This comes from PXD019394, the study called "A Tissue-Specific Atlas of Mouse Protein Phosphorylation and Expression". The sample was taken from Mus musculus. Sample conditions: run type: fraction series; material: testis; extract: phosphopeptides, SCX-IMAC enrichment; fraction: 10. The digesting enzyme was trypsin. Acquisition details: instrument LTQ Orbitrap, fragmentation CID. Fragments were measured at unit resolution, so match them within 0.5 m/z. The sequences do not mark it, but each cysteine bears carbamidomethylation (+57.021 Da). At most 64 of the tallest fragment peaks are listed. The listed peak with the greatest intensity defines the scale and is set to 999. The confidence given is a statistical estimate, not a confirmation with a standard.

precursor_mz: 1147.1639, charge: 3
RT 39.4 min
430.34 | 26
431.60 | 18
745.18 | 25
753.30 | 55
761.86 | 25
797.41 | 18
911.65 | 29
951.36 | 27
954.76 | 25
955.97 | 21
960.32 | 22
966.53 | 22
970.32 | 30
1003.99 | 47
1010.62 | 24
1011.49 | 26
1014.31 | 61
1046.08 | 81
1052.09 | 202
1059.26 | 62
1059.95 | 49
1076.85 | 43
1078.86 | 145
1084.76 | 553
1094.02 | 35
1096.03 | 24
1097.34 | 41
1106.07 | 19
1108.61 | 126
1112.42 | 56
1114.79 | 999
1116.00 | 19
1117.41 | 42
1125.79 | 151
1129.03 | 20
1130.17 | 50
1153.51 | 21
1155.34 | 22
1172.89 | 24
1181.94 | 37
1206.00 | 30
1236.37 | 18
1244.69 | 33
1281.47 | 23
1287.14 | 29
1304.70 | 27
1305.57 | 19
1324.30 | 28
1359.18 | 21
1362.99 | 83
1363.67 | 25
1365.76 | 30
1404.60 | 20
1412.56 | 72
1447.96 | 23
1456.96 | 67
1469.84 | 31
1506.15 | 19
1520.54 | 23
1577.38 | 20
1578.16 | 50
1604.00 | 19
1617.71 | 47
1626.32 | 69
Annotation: [(430.34, "y4"), (1125.79, "y20++"), (1181.94, "y21++"), (1469.84, "y26++"), (1626.32, "y29++"), (1084.76, "y29+++"), (1617.71, "b15"), (1129.03, "b21++"), (1365.76, "b25++"), (761.86, "y14-H3PO4++"), (1362.99, "y25-H3PO4++"), (1046.08, "y28-H2O+++"), (1577.38, "y29-H3PO4++"), (1456.96, "b27-H3PO4++"), (1078.86, "y29-H2O+++ or y29-NH3+++"), (1114.79, "parent-H3PO4+++")]
ID: TSPDTDSEMLIDQSPSDDKGHTEENLS[Phospho]PVSK
Estimated probability: 0.85
Alternatives: TSPDTDSEMLIDQSPSDDKGHT[Phospho]EENLSPVSK - 0.05; TSPDTDSEMLIDQSPSDDKGHTEENLSPVS[Phospho]K - 0.05
Elemental formula: C137H220N37O62PS
Monoisotopic mass: 3438.4658 Da
Precursor mass error: +1.2 ppm
Intensity explained: 58%
Bonds covered: 8 of 30
Protein: Soluble lamin-associated protein of 75 kDa (Fam169a, Q5XG69)
Residues: 486-516
Neutral mass: 3438.470 Da
Residues whose order the peaks leave open: T1-S2, P3-T5, D6-L10, D12-P15, S16-H21, T22-N25, L26-S27, P28-K31